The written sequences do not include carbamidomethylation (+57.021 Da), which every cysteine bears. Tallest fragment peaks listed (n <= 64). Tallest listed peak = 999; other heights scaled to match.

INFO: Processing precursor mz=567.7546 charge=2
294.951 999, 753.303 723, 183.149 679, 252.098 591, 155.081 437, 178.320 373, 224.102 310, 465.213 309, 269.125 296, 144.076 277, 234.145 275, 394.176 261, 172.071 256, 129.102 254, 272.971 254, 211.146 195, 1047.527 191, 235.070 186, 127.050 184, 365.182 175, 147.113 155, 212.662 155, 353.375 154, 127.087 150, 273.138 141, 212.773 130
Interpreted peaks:
* 147.11 = y1
* 234.15 = y2
* 394.18 = y3
* 465.21 = y4
* 753.30 = y6
* 172.07 = b2
* 269.13 = b3
* 129.10 = y1-H2O
* 252.10 = b3-NH3
* 365.18 = b4-NH3
* 144.08 = a2
* 127.09 = internal GP-CO
* 155.08 = internal GP
* 183.15 = internal PI-CO
* 211.15 = internal PI
Peptide call: NGPICQACSK
Match confidence: 0.99
Other possibilities: none in contention
Calculated monoisotopic mass: 1133.4958 Da
Mass error: -1.0 ppm
Share of listed intensity explained: 62%
Backbone bonds with an ion: 7 of 9
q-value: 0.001
Neutral mass: 1133.495 Da
Residues whose order the peaks leave open: N1-G2, C5-Q6

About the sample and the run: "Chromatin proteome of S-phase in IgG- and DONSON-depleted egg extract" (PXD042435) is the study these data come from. Sample source (organism): Xenopus laevis. Experimental condition: material: egg extract replicating chromatin; fraction: band 04. enzyme=trypsin. Recorded on Orbitrap Fusion Lumos.